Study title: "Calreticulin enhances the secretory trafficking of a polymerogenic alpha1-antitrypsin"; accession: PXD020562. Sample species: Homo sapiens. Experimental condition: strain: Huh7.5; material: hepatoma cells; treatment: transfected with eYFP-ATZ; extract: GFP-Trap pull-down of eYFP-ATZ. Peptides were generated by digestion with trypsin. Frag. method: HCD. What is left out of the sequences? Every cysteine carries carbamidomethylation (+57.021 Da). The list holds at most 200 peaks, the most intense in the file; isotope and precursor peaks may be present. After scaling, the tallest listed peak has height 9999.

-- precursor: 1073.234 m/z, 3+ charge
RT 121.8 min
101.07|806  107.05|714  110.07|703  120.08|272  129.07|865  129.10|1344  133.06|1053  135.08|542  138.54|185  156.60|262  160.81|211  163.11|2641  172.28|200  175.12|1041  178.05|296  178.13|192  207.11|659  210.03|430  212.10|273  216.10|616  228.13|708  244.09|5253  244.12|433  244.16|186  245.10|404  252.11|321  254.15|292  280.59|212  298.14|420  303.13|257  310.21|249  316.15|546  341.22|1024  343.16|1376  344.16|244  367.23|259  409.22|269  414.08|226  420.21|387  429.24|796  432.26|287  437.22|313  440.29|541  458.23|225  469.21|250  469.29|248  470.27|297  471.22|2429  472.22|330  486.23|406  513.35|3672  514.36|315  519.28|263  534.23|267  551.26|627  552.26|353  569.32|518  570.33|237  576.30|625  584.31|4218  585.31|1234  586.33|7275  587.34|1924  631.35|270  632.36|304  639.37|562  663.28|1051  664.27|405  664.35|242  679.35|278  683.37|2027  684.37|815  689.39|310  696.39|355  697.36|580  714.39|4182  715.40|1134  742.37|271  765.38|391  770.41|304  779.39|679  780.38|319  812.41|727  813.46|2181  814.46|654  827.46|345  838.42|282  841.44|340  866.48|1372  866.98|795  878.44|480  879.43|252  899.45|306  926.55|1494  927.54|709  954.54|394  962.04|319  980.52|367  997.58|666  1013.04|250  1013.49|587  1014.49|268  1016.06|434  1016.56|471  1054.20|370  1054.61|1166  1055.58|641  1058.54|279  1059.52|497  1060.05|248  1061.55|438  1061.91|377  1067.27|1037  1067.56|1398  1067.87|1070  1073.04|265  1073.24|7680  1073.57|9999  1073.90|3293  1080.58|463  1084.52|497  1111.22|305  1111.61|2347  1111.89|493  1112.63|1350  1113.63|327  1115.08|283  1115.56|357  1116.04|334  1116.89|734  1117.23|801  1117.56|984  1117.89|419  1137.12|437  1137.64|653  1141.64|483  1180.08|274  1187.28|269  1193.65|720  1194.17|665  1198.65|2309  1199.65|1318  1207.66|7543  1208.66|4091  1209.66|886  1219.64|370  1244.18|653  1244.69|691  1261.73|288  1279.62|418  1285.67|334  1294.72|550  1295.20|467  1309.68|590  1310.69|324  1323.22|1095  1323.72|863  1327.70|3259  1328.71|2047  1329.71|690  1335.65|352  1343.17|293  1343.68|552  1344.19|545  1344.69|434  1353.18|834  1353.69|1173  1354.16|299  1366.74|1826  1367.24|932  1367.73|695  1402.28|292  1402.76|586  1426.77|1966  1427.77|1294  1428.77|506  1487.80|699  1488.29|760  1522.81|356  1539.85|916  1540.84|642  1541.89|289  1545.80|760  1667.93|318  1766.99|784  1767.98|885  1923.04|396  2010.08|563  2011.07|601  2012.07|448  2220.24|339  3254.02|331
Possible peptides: unknown